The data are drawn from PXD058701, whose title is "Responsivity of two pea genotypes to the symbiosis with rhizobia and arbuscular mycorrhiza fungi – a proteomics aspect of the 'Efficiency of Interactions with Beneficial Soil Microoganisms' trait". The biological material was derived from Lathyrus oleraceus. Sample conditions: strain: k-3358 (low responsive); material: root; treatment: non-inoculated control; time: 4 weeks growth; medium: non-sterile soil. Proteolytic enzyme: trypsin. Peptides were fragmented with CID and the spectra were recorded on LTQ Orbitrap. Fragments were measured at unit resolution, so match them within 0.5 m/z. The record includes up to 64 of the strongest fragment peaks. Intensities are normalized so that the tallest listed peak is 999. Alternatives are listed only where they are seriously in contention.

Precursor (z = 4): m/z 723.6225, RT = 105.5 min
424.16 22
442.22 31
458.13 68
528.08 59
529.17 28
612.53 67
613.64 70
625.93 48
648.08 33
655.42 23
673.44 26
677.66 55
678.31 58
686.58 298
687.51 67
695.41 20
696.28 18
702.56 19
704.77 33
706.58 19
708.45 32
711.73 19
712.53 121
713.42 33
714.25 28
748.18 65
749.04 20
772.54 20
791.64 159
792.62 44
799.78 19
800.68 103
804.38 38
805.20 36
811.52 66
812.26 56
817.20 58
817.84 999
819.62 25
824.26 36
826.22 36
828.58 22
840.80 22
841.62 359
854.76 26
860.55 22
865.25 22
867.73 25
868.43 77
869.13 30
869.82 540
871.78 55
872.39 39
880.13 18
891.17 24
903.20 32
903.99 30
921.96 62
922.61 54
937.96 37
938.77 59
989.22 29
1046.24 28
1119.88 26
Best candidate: LAAGEPDFDTPAVIAEAGINAIREGHTR - probable, 90%
Modified residues: none
Precursor mass error: +1.2 ppm
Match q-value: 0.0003
Protein match: Bifunctional aspartate aminotransferase and glutamate/aspartate-prephenate aminotransferase (KIW84_071423, A0A9D4VJ01)
Residues: 113-140
Species: Pisum sativum
Precursor neutral mass: 2890.461 Da
Order not fixed by the main ion series: L1-E5, P6-F8, D9-A15, E16-A21, I22-R28
Fragment matches:
424.16 22 n/a
442.22 31 b5
458.13 68 n/a
528.08 59 n/a
529.17 28 n/a
612.53 67 n/a
613.64 70 n/a
625.93 48 n/a
648.08 33 n/a
655.42 23 n/a
673.44 26 n/a
677.66 55 n/a
678.31 58 n/a
686.58 298 n/a
687.51 67 n/a
695.41 20 n/a
696.28 18 n/a
702.56 19 n/a
704.77 33 n/a
706.58 19 n/a
708.45 32 n/a
711.73 19 n/a
712.53 121 y13^2
713.42 33 n/a
714.25 28 n/a
748.18 65 n/a
749.04 20 n/a
772.54 20 n/a
791.64 159 n/a
792.62 44 n/a
799.78 19 n/a
800.68 103 n/a
804.38 38 n/a
805.20 36 n/a
811.52 66 n/a
812.26 56 n/a
817.20 58 n/a
817.84 999 y23^3
819.62 25 n/a
824.26 36 n/a
826.22 36 n/a
828.58 22 n/a
840.80 22 n/a
841.62 359 n/a
854.76 26 n/a
860.55 22 n/a
865.25 22 n/a
867.73 25 n/a
868.43 77 y7
869.13 30 n/a
869.82 540 n/a
871.78 55 n/a
872.39 39 n/a
880.13 18 n/a
891.17 24 n/a
903.20 32 n/a
903.99 30 n/a
921.96 62 n/a
922.61 54 n/a
937.96 37 n/a
938.77 59 n/a
989.22 29 n/a
1046.24 28 y20^2
1119.88 26 n/a